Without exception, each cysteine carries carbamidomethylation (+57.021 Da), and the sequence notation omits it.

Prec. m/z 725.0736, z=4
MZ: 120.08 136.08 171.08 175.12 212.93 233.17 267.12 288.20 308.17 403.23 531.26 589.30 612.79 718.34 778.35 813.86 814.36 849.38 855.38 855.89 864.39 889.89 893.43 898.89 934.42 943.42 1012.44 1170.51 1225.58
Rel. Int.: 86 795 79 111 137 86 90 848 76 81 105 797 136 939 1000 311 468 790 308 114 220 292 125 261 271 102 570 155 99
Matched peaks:
175.12	y1
288.20	y2
403.23	y3
589.30	y5
718.34	y6
849.38	y7
1012.44	y8
1170.51	y10
308.17	b3
893.43	b8
531.26	b10++
612.79	b11++
778.35	b14++
813.86	b15++
864.39	b16++
943.42	b18++
855.38	b16-H2O++
898.89	b17-H2O++
934.42	b18-H2O++
136.08	Y immonium
814.36	b15++ isotope
Suggested sequence: VAHQGERDPAYSEDATSAYMEGEDIR, 0.99
PTMs: none
Molecular formula: C120H181N35O47S
Bonds covered: 14 of 25
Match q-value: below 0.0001
Source protein: Arginine biosynthesis bifunctional protein ArgJ (argJ, Q57AV8)
Protein positions: 356-381
Neutral mass: 2896.265 Da
Order taken from the database: V1-H3, Q4-D8, P9-A10, S12-D14, S17-A18, G22-E23

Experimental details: Derived from Brucella abortus. Recorded for this sample: strain: 104-M; material: cells. Protein digestion was performed with trypsin. The experiment used Q Exactive as its mass spectrometer.